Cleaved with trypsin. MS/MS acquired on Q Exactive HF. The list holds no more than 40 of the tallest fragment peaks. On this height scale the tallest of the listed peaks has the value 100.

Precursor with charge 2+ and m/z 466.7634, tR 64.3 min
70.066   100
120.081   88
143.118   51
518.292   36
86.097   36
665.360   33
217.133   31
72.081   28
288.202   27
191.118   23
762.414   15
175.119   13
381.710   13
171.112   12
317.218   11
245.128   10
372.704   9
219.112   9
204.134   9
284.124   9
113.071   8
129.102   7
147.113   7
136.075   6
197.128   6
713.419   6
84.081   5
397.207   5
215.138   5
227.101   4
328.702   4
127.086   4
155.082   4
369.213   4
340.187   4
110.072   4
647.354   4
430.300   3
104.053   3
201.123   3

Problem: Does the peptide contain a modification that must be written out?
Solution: Modifications to report: none.

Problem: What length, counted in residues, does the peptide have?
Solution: 8 residues.

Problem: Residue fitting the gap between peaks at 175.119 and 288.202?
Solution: Observed difference: 113.083. Matching residue: leucine or isoleucine (L/I). Residue mass: 113.084.

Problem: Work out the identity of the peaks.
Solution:
175.119	y1 +R
288.202	y2 +L
518.292	y4 +TE
665.360	y5 +F
762.414	y6 +P
381.710	y6^2
171.112	b2 +AV
647.354	y5-18
372.704	y6-18^2
143.118	a2
197.128	internal VP
217.133	internal PF-28
245.128	internal PF
70.066	imm P
72.081	imm V
86.097	imm L/I
120.081	imm F

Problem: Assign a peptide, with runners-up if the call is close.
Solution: AVPFTELR (prob. 98%)

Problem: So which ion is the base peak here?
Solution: m/z 70.066: imm P, the immonium ion of proline.